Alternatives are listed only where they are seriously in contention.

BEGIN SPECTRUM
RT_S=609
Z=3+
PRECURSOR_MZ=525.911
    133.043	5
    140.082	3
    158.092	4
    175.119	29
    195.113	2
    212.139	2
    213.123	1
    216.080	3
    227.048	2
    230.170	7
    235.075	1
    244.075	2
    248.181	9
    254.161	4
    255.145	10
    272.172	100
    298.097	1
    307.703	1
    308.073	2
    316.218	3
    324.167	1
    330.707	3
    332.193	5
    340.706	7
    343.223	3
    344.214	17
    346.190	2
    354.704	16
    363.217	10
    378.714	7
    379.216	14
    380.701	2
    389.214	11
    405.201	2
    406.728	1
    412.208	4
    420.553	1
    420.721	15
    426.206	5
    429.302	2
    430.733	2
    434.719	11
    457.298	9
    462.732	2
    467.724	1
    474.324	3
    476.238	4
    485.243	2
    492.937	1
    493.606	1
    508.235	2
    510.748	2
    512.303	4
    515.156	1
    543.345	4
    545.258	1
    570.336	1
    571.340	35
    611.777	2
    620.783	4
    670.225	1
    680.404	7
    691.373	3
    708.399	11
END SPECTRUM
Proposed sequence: [TMT6plex]-NLNHC[Carbamidomethyl]M[Oxidation]SSDPR - secure
Formula: C59[13C]4H103N20[15N]O22S2; Theoretical neutral mass: 1574.7133 Da; Matched intensity: 67%; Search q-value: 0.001; Protein: Histone deacetylase 4 (Hdac4, Q99P99); Neutral mass: 1574.711 Da; Residues the ladder does not order: S7-D9
Marked peaks:
272.172 y2
571.340 b3
175.119 y1
344.214 b1
354.704 b4²⁺
708.399 b4
434.719 b5²⁺
255.145 y2-NH3
457.298 b2
680.404 a4
230.170 intact tag
133.043 C(cam) immonium
426.206 b5-NH3²⁺
254.161 y2-H2O
543.345 a3
158.092 y1-NH3
691.373 b4-NH3
316.218 a1
429.302 a2
346.190 b4-NH3²⁺
308.073 internal C[Carbamidomethyl]M[Oxidation]
508.235 b6²⁺
298.097 internal HC[Carbamidomethyl]
235.075 internal M[Oxidation]S

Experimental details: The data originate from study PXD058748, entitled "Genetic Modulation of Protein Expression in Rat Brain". The sample analysed here came from Rattus norvegicus. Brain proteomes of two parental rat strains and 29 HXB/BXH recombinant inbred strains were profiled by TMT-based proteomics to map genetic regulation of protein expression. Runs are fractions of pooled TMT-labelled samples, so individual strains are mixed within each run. Conditions of this sample: material: whole brain. Proteolysis: trypsin. Fragment spectra were generated by HCD and measured on Orbitrap Fusion.